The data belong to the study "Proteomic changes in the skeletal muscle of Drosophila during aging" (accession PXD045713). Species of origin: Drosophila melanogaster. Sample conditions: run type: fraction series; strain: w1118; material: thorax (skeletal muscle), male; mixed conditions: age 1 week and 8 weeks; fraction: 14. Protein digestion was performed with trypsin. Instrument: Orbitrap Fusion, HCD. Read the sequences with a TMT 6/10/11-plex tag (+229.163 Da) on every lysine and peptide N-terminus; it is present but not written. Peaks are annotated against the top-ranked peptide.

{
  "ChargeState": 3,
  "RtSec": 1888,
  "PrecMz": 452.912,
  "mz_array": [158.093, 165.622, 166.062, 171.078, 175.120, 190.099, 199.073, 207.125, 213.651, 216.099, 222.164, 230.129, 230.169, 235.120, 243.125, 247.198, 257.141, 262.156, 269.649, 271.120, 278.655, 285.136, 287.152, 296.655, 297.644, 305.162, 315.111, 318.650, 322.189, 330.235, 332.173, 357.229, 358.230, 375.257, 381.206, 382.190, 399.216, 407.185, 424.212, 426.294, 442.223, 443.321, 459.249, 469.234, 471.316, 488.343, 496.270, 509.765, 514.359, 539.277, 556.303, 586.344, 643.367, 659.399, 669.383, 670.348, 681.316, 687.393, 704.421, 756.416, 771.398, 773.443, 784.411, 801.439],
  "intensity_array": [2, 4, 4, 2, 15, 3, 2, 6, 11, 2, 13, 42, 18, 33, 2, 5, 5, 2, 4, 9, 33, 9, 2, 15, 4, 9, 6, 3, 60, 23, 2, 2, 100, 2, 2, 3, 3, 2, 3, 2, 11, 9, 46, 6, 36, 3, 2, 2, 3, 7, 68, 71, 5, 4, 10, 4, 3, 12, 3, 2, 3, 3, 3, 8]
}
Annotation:
175.120	y1 +R
322.189	y2 +F
459.249	y3 +H
230.129	y3(2+)
556.303	y4 +P
278.655	y4(2+)
670.348	y5 +N
771.398	y6 +T
358.230	b1 +Q
471.316	b2 +I
586.344	b3 +D
687.393	b4 +T
801.439	b5 +N
158.093	y1-NH3
305.162	y2-NH3
442.223	y3-NH3
539.277	y4-NH3
669.383	b4-H2O
784.411	b5-NH3
509.765	b7-NH3(2+)
330.235	a1
443.321	a2
659.399	a4
773.443	a5
207.125	internal PH-CO
216.099	internal TN
235.120	internal PH
257.141	internal HF-CO
285.136	internal HF
382.190	internal PHF
Shortlist:
#1 QIDTNPHFR [near certain]
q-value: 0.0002
Source protein: Short stop, isoform H (shot, A1Z9J3)
Position in protein: 587-595
Taxon: Drosophila melanogaster
Neutral mass: 1355.714 Da